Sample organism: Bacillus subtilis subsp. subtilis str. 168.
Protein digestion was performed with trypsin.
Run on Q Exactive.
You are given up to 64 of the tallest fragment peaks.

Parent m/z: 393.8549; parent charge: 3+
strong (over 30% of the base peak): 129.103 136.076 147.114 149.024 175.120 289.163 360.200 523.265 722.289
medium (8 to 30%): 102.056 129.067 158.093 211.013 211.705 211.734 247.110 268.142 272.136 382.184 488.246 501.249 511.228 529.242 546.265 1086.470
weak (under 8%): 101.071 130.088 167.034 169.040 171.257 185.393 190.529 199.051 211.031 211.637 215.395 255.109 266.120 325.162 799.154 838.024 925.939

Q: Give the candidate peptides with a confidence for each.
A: ERNEQYANR
Match probability: 0.99

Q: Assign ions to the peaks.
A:
175.12 → y(1)+
289.16 → y(2)+
360.20 → y(3)+
523.27 → y(4)+
529.24 → b(4)+
158.09 → y(1)-NH3+
272.14 → y(2)-NH3+
268.14 → b(2)-H2O+
382.18 → b(3)-H2O+
511.23 → b(4)-H2O+
102.06 → a(1)+
101.07 → Q immonium
136.08 → Y immonium